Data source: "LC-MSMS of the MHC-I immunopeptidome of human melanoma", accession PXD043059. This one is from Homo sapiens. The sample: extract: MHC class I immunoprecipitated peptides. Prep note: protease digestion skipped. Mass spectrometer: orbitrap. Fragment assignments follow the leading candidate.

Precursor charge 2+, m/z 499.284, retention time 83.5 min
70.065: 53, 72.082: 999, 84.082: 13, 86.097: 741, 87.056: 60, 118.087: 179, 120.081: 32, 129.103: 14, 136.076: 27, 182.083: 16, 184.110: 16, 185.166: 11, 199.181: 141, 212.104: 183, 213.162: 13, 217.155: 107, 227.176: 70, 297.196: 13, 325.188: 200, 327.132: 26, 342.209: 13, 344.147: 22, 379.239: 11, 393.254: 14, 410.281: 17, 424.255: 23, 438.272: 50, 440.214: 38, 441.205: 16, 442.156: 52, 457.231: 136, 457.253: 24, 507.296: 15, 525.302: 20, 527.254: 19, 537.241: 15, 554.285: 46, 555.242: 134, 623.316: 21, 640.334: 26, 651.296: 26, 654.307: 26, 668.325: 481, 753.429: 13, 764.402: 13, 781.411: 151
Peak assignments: y1 at 118.087, y2 at 217.155, b2 at 227.176, b4 at 457.231, b5 at 554.285, b6 at 668.325, b7 at 781.411, b6-NH3 at 651.296, a2 at 199.181, a6 at 640.334, internal-PN-CO at 184.110, internal-LV-CO at 185.166, internal-PN at 212.104, internal-LV at 213.162, internal-PNL at 325.188, internal-DPN at 327.132, internal-IDD at 344.147, internal-PNLV at 424.255, internal-DPNL at 440.214, internal-DDPN at 442.156, imm. P at 70.065, imm. V at 72.082, imm. L/I at 86.097, imm. N at 87.056
Interpretation: IIDDPNLVV - 80%; alternatively LLDDPNLVV - 15%
These differ only by I and L, which have the same mass.
Measured neutral mass: 996.553 Da